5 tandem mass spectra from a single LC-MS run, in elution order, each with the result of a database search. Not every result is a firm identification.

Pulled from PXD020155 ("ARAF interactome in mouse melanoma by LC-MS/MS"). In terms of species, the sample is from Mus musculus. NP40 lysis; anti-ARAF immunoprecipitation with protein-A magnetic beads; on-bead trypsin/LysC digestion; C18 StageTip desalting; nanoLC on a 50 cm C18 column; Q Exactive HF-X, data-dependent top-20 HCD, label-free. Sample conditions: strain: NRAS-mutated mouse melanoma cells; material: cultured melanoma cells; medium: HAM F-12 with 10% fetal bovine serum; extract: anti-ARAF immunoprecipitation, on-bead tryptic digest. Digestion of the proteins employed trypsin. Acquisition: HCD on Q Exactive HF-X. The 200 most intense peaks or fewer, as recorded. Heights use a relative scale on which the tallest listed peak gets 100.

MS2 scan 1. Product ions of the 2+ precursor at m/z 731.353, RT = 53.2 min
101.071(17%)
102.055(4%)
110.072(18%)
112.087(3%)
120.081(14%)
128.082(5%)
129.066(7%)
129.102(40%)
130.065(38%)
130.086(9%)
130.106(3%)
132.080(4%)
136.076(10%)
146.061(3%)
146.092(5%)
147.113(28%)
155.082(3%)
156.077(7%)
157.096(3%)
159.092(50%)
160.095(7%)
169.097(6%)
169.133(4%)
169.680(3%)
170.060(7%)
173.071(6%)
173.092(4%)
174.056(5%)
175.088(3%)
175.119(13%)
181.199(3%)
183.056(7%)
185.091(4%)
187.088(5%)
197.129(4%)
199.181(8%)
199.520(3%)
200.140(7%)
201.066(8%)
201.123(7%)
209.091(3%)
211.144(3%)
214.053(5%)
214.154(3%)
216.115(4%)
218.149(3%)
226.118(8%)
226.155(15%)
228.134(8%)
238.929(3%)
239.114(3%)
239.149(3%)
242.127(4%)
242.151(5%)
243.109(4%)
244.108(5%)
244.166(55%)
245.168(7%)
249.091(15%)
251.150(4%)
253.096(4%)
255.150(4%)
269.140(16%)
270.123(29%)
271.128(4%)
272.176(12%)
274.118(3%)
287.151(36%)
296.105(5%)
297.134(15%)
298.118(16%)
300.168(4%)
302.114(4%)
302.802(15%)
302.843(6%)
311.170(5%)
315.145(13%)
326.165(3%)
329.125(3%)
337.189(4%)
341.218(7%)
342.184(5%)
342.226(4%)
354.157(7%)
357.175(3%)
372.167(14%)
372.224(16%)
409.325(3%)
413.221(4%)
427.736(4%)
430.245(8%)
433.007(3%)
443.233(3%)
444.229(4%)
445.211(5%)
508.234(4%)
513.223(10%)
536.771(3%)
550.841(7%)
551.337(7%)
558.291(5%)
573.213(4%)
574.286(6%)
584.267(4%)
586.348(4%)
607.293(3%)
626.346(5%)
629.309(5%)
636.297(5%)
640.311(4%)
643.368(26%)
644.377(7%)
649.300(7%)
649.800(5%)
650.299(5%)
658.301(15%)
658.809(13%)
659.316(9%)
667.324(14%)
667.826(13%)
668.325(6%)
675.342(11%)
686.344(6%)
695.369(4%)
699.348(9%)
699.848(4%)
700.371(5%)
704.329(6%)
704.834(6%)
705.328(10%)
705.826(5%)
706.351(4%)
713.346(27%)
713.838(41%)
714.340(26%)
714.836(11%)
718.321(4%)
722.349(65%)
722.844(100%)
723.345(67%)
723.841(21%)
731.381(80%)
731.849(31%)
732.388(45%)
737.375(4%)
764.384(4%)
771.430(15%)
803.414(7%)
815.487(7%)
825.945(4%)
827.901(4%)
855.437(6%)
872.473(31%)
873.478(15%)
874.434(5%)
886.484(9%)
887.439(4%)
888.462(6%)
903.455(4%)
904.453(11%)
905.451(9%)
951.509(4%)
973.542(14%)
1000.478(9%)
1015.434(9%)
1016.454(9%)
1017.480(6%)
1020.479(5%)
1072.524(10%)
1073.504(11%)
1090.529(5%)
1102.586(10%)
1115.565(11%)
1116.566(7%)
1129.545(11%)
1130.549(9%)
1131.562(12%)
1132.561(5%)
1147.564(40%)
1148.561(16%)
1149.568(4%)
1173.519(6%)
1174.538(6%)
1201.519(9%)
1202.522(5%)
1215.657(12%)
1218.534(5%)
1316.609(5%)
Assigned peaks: y_1+ (147.11), y_2+ (244.17), y_3+ (430.25), y_4+ (586.35), y_5+ (643.37), y_6+ (771.43), y_7+ (872.47), y_9+ (1147.56), y_9++ (574.29), y_10++ (667.32), b_2+ (315.15), b_3+ (372.17), b_9+ (1218.53), b_10++ (658.30), y_1-H2O+ (129.10), y_1-NH3+ (130.09), y_2-H2O+ (226.16), y_3-NH3+ (413.22), y_5-NH3+ (626.35), y_7-H2O++ (427.74), y_8-H2O+ (1072.52), y_8-H2O++ (536.77), y_9-H2O+ (1129.55), y_10-NH3+ (1316.61), b_2-H2O+ (297.13), b_2-NH3+ (298.12), b_3-H2O+ (354.16), b_4-NH3+ (573.21), b_8-NH3+ (1015.43), b_9-NH3+ (1201.52), b_10-H2O++ (649.30), a_1+ (101.07), a_2+ (287.15), parent-H2O++ (722.35), parent-NH3++ (722.84), internal WG-CO (216.12), internal WG (244.11), internal TQGR (443.23), imm. R-NH3 (112.09), imm. W (159.09), y_1-H2O+ 13C (130.11), imm. W 13C (160.10), y_2+ 13C (245.17), y_5+ 13C (644.38), b_10-H2O++ 13C (649.80), b_10-H2O++ 13C2 (650.30), b_10++ 13C (658.81), b_10++ 13C2 (659.32), y_10++ 13C (667.83), y_10++ 13C2 (668.33), parent-NH3++ 13C (723.35), parent-NH3++ 13C2 (723.84), y_7+ 13C (873.48), y_9-H2O+ 13C (1130.55), y_9-H2O+ 13C2 (1131.56), y_9-H2O+ 13C3 (1132.56), y_9+ 13C (1148.56), y_9+ 13C2 (1149.57), b_9-NH3+ 13C (1202.52)
First choice: QWGW[+31.9898]TQGRWPK
Match probability: 0.90
Formula: C68H92N20O17
Bond coverage: 10 of 10
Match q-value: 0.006
Source protein: Large ribosomal subunit protein uL22 (Rpl17, Q9CPR4)
Measured neutral mass: 1460.691 Da

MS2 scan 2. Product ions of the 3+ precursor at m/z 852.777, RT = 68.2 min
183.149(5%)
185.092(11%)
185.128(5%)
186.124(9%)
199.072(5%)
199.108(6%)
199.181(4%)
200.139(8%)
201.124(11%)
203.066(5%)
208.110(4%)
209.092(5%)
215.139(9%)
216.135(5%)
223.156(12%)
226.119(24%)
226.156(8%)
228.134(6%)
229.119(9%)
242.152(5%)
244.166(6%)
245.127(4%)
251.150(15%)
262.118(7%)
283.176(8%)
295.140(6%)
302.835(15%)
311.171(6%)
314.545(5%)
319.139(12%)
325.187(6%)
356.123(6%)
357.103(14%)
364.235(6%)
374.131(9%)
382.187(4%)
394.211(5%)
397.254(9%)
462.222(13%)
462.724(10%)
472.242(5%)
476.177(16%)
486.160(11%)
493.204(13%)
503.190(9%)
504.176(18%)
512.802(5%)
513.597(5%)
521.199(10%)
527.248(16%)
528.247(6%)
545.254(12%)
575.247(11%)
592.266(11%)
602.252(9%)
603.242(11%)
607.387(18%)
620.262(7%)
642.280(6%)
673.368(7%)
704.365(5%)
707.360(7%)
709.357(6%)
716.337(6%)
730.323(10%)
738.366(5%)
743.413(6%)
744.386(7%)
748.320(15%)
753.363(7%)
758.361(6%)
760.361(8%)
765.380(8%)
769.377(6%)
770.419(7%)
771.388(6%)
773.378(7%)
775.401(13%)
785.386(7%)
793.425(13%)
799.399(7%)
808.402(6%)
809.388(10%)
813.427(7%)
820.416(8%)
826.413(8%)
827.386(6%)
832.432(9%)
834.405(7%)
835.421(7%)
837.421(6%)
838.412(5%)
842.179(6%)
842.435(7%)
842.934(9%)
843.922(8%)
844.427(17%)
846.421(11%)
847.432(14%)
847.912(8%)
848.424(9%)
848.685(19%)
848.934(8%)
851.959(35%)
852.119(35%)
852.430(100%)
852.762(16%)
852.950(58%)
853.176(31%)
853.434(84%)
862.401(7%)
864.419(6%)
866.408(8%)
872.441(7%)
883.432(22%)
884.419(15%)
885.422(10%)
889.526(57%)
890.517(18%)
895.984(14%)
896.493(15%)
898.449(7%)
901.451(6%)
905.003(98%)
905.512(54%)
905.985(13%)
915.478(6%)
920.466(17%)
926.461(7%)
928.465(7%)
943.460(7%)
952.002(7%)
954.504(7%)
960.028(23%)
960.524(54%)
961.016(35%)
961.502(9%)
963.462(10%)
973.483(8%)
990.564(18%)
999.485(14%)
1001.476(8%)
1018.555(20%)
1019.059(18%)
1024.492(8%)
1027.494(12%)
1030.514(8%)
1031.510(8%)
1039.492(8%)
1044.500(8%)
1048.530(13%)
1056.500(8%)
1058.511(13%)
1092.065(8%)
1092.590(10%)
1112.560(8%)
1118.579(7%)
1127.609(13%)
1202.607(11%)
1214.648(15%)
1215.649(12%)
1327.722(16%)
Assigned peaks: y_3+ (397.25), y_5+ (607.39), y_8+ (889.53), y_9+ (990.56), y_10+ (1127.61), y_11+ (1214.65), y_12+ (1327.72), y_17++ (905.00), y_19++ (1018.56), b_2+ (203.07), b_4+ (374.13), b_5+ (521.20), b_6+ (620.26), b_7+ (748.32), b_16++ (834.41), y_17-H2O++ (895.98), y_18-H2O++ (960.03), y_18-NH3++ (960.52), b_4-H2O+ (356.12), b_4-NH3+ (357.10), b_5-H2O+ (503.19), b_5-NH3+ (504.18), b_6-H2O+ (602.25), b_6-NH3+ (603.24), b_7-H2O+ (730.32), a_6+ (592.27), internal GNF (319.14), internal VQP (325.19), y_17-H2O++ 13C (896.49), y_17++ 13C (905.51), y_19++ 13C (1019.06), y_11+ 13C (1215.65)
First choice: SN[+0.9840]GNFVQPGDLVLSHTPGQPLHIK
Match probability: 0.85
Alternatives: something else (0.15)
Formula: C114H178N32O35
Bond coverage: 12 of 23
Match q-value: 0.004
Source protein: Filamin A-interacting protein 1-like (Filip1l, Q6P6L0)
Measured neutral mass: 2555.309 Da

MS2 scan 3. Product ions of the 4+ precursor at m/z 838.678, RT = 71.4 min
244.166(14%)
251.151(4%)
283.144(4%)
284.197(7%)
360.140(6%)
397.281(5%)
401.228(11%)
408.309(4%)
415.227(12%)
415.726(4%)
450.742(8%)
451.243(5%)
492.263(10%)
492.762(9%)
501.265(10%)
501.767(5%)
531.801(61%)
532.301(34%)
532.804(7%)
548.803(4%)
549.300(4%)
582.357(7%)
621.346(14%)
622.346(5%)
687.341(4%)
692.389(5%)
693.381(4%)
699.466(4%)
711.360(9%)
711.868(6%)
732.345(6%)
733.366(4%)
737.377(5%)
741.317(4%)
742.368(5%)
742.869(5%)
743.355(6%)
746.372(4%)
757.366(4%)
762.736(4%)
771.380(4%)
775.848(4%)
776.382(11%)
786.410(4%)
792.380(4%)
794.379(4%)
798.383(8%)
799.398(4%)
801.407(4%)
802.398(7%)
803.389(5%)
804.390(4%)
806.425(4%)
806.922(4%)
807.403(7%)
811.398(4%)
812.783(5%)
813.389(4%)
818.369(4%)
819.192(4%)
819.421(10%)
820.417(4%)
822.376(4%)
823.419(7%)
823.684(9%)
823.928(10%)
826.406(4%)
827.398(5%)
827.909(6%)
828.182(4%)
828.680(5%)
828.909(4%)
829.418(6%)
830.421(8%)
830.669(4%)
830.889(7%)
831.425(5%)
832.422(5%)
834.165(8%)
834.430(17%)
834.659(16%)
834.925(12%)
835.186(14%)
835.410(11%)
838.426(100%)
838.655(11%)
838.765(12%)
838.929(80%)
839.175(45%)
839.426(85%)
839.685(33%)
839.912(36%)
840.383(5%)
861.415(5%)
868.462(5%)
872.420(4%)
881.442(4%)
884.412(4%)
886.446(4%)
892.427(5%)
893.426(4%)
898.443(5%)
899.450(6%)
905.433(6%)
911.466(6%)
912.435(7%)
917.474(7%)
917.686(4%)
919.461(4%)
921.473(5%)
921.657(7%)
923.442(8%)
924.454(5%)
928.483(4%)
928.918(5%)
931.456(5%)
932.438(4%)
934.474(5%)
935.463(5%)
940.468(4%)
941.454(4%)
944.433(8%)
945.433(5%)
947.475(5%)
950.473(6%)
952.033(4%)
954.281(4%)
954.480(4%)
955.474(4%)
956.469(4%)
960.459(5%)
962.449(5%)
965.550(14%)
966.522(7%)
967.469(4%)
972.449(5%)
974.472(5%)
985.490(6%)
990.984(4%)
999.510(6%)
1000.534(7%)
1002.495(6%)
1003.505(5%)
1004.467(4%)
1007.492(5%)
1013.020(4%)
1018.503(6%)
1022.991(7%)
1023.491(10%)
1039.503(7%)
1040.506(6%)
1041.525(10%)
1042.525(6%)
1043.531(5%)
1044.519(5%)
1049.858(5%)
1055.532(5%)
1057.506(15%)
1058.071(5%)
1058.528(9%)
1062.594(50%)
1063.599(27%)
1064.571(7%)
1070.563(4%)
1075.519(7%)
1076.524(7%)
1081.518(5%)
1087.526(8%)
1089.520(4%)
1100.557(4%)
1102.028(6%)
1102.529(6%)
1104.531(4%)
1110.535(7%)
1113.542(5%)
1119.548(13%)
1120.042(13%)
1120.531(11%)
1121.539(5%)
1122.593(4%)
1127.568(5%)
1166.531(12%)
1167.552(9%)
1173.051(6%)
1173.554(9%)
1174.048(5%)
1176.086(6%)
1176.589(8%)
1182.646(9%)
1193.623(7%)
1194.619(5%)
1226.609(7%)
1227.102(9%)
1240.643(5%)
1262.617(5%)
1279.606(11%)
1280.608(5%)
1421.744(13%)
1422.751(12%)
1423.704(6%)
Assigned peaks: y_17++ (940.47), y_19++ (1018.50), y_21++ (1119.55), y_22++ (1176.09), y_23++ (1226.61), y_27++ (1423.70), y_29++++ (771.38), b_5+ (621.35), b_6+ (692.39), b_7++ (415.23), b_8++ (450.74), b_9++ (501.27), b_13++ (687.34), b_15++ (786.41), y_17-H2O++ (931.46), y_21-H2O++ (1110.54), y_22-NH3++ (1167.55), b_9-H2O++ (492.26), b_10-H2O++ (548.80), parent-H2O++++ (834.17), parent-NH3++++ (834.43), b_7++ 13C (415.73), b_8++ 13C (451.24), b_9-H2O++ 13C (492.76), b_9++ 13C (501.77), b_10-H2O++ 13C (549.30), b_5+ 13C (622.35), y_21++ 13C (1120.04), y_22++ 13C (1176.59), y_23++ 13C (1227.10)
First choice: IRHVDAHATLSDGVVVQVMGLLSNSGQPERK plus a calcium ion in place of two protons (+37.947 Da), site not determined
Match probability: 0.40
Alternatives: something else (0.60)
Measured neutral mass: 3350.683 Da

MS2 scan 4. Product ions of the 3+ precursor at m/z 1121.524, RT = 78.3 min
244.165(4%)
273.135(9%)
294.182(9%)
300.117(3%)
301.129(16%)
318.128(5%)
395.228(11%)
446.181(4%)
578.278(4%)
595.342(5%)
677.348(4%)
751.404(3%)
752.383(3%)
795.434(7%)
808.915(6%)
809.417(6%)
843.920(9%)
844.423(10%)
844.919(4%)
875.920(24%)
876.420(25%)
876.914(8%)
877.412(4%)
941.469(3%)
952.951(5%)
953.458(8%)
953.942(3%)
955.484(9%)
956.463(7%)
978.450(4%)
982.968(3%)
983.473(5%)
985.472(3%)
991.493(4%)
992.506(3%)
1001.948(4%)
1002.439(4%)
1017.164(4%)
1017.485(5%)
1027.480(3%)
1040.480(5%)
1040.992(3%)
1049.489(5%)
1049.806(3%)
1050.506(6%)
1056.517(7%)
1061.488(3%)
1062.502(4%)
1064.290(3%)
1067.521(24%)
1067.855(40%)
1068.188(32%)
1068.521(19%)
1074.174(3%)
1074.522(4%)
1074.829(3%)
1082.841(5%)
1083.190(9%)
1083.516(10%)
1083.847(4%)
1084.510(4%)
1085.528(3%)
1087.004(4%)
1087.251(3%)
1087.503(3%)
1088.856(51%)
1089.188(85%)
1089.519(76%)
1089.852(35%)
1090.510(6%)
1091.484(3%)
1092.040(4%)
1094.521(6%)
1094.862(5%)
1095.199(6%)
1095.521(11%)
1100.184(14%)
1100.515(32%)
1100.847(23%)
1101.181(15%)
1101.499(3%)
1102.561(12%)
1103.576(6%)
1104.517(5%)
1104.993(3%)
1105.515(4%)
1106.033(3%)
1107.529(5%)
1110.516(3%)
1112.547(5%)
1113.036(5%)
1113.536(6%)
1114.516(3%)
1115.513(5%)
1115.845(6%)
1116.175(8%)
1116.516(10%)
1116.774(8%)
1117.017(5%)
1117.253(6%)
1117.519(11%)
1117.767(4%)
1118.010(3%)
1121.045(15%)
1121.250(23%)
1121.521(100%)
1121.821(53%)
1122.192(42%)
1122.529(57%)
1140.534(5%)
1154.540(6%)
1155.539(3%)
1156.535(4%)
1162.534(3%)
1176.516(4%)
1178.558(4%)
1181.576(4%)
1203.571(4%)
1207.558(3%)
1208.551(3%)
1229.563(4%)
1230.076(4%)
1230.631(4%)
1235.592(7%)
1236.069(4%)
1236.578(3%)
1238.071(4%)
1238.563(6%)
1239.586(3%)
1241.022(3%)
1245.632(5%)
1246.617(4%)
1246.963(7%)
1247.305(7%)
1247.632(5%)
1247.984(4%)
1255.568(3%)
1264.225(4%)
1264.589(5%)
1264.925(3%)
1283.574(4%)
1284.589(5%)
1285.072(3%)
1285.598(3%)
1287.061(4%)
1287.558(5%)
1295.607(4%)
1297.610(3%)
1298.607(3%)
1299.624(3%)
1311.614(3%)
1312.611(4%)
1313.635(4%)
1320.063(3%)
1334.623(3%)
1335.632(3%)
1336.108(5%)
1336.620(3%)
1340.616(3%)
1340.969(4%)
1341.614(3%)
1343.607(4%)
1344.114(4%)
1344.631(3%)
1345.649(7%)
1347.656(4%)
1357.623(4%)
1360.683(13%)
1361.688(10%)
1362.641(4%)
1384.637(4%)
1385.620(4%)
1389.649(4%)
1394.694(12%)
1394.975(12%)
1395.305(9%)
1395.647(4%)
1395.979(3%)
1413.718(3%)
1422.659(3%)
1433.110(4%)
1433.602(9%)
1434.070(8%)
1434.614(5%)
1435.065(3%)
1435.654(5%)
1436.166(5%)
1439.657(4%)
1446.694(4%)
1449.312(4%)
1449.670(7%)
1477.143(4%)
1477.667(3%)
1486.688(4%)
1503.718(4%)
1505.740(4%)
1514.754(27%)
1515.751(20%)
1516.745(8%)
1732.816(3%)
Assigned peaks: y_2+ (294.18), y_3+ (395.23), y_5+ (595.34), y_7+ (795.43), y_10+ (1154.54), y_11+ (1283.57), y_15++ (875.92), y_17++ (1001.95), y_22++ (1287.06), y_23++ (1343.61), y_27+++ (1049.49), b_3+ (318.13), b_5+ (578.28), b_6+ (677.35), b_11+ (1245.63), b_12+ (1360.68), b_17++ (982.97), b_18++ (1040.48), b_19++ (1104.99), b_22++ (1284.59), b_23++ (1320.06), b_24++ (1384.64), y_15-H2O+ (1732.82), y_15-CH4SO++ (843.92), y_17-H3PO4++ (952.95), y_22-H3PO4++ (1238.07), y_23-CH4SO++ (1311.61), y_23-H2O++ (1334.62), b_3-H2O+ (300.12), b_13-H2O+ (1413.72), b_14-H3PO4+ (1514.75), b_18-H3PO4++ (991.49), b_22-H3PO4++ (1235.59), b_24-H3PO4++ (1335.63), b_26-H3PO4++ (1435.65), parent-H3PO4+++ (1088.86), parent-CH4SO+++ (1100.18), parent-H2O+++ (1115.51), parent+++ (1121.52), y_15-CH4SO++ 13C (844.42), y_15-CH4SO++ 13C2 (844.92), y_15++ 13C (876.42), y_15++ 13C2 (876.91), y_15++ 13C3 (877.41), y_17-H3PO4++ 13C (953.46), b_17++ 13C (983.47), parent-H3PO4+++ 13C (1089.19), parent-H3PO4+++ 13C2 (1089.52), parent-H3PO4+++ 13C3 (1089.85), parent-CH4SO+++ 13C (1100.52), parent-CH4SO+++ 13C2 (1100.85), parent-CH4SO+++ 13C3 (1101.18), parent-H2O+++ 13C (1115.85), parent-H2O+++ 13C2 (1116.18), parent-H2O+++ 13C3 (1116.52), y_10+ 13C (1155.54), y_10+ 13C2 (1156.54), y_22-H3PO4++ 13C (1238.56), y_22++ 13C (1287.56), y_23++ 13C (1344.11), b_12+ 13C (1361.69), b_26-H3PO4++ 13C (1436.17), b_14-H3PO4+ 13C (1515.75), b_14-H3PO4+ 13C2 (1516.75)
First choice: TDTLFVLPSRDDAT[+79.9663]PVRDEPM[+15.9949]DAESITFK
Match probability: 0.70
Alternatives: TDTLFVLPSRDDAT[+79.9663]PVRDEP[+15.9949]MDAESITFK (0.20)
Too few site-determining ions to place the modification firmly.
Source protein: E3 ubiquitin-protein ligase RBBP6 (Rbbp6, P97868)
Measured neutral mass: 3361.550 Da

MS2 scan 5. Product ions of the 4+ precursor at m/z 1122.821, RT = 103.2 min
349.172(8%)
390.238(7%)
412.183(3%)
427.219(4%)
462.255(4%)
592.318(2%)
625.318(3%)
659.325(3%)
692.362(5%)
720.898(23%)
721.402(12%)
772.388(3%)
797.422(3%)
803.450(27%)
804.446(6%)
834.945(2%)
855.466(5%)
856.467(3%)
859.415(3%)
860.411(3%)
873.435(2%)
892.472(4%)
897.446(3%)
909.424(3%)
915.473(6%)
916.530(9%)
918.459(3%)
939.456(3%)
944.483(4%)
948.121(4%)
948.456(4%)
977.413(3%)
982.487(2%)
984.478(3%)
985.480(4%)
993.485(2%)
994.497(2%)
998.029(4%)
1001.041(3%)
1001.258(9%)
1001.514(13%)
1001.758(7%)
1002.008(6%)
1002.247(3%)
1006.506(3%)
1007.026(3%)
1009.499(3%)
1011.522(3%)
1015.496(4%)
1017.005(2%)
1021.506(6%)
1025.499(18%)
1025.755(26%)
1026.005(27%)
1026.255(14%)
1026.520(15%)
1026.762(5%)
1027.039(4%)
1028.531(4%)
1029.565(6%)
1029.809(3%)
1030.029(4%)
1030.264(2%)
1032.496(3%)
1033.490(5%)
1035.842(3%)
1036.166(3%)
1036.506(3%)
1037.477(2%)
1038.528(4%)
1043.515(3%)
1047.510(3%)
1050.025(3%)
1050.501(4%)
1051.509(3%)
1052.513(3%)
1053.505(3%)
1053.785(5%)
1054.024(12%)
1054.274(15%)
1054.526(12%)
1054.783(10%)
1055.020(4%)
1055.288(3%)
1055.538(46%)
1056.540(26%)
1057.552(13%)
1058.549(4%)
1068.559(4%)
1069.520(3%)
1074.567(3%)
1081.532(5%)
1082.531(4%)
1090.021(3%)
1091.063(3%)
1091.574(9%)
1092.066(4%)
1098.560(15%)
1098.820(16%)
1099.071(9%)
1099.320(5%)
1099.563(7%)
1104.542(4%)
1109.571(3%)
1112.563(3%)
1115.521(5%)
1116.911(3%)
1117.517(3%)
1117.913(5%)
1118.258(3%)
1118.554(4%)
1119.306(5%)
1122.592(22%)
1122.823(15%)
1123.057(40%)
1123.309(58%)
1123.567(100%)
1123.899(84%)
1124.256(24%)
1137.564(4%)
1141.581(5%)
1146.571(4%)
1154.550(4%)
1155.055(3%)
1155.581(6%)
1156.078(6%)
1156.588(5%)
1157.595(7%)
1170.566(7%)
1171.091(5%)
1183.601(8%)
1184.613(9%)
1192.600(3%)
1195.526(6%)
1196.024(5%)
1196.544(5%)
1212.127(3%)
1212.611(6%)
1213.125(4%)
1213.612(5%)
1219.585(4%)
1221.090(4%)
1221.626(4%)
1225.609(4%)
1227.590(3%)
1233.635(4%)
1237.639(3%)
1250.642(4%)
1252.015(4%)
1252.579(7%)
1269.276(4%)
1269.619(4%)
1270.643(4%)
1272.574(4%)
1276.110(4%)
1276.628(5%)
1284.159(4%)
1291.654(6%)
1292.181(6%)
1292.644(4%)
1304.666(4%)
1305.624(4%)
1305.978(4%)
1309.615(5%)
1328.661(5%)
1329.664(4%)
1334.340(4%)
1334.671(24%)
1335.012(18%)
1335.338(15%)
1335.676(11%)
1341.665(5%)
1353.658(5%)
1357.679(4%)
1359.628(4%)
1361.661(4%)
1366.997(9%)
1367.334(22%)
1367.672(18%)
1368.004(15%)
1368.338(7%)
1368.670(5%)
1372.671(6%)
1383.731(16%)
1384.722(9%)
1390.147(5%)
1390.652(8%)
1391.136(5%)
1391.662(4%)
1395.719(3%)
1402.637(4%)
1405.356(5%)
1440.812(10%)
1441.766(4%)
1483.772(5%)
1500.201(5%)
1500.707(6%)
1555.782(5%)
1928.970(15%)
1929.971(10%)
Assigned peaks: y_3+ (349.17), y_4+ (462.26), y_5+ (625.32), y_6+ (772.39), y_7+ (859.42), y_9+ (1055.54), y_10++ (592.32), y_12+ (1383.73), y_12++ (692.36), y_15++ (855.47), y_18++ (998.03), y_20++ (1091.06), y_21++ (1155.58), y_22++ (1212.13), y_30+++ (1112.56), y_35+++ (1334.67), y_36+++ (1367.00), y_36++++ (1025.50), b_3+ (390.24), b_17++ (1033.49), b_18++ (1090.02), b_19++ (1154.55), b_22++ (1276.11), b_24++ (1390.15), b_27+++ (1035.84), y_9-NH3+ (1038.53), y_21-H2O++ (1146.57), y_24-NH3++ (1304.67), y_25-H2O++ (1372.67), b_8-H2O+ (1006.51), b_18-NH3++ (1081.53), parent-NH3++++ (1118.55), y_7+ 13C (860.41), y_36++++ 13C (1025.76), y_36++++ 13C2 (1026.01), y_36++++ 13C3 (1026.26), y_9+ 13C (1056.54), y_9+ 13C2 (1057.55), y_9+ 13C3 (1058.55), b_19++ 13C (1155.06), y_21++ 13C (1156.08), y_21++ 13C2 (1156.59), y_35+++ 13C (1335.01), y_35+++ 13C2 (1335.34), y_35+++ 13C3 (1335.68), y_36+++ 13C (1367.33), y_36+++ 13C2 (1367.67), y_36+++ 13C3 (1368.00), b_24++ 13C (1390.65)
First choice: YLLPS[+79.9663]LEKELFLAEHSDLEEGGLDLNVSLKPVSFYISDK
Match probability: 0.55
Alternatives: YLLPSLEKELFLAEHS[+79.9663]DLEEGGLDLNVSLKPVSFYISDK (0.20); something else (0.25)
Too few site-determining ions to place the modification firmly.
Measured neutral mass: 4487.255 Da